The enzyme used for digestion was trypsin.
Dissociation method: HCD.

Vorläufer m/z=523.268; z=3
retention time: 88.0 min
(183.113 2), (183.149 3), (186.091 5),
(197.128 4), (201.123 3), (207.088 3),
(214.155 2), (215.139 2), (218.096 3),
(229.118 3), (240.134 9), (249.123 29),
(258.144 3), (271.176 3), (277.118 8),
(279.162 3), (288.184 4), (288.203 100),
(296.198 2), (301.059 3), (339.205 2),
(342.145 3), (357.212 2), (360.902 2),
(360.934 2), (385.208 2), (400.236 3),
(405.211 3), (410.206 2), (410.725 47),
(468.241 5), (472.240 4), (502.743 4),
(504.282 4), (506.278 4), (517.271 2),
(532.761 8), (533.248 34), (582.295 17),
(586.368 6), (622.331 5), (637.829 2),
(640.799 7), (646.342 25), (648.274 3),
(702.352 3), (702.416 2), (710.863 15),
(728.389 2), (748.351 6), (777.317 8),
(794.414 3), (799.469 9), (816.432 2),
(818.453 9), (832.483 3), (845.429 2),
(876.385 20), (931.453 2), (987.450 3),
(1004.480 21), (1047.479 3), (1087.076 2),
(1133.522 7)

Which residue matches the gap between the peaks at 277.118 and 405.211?
The observed gap, 128.093, agrees with the residue mass of lysine (K), 128.095.

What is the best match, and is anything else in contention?
FEKVEDFRNDIR (99%)

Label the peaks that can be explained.
mz,ion
201.123,internal-VE-CO
229.118,internal-VE
240.134,internal-EK-H2O
249.123,a2
258.144,internal-EK
271.176,y2-NH3
277.118,b2
288.203,y2
339.205,internal-EKV-H2O
357.212,internal-EKV
405.211,b3
410.725,y6^2+
468.241,y7^2+
472.240,internal-KVED
504.282,b4
517.271,y4
532.761,y8^2+
533.248,internal-DFRN
582.295,y9^2+
637.829,y10-NH3^2+
640.799,b10^2+
646.342,y10^2+
702.352,y11-NH3^2+
710.863,y11^2+
748.351,b6
1047.479,y8-NH3

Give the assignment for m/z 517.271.
The peak at m/z 517.271 is assigned to y4, which represents the last 4 residues (NDIR), charge 1+.

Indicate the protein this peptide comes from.
Trigger factor (tig, Q8KB57), residues 255 to 266.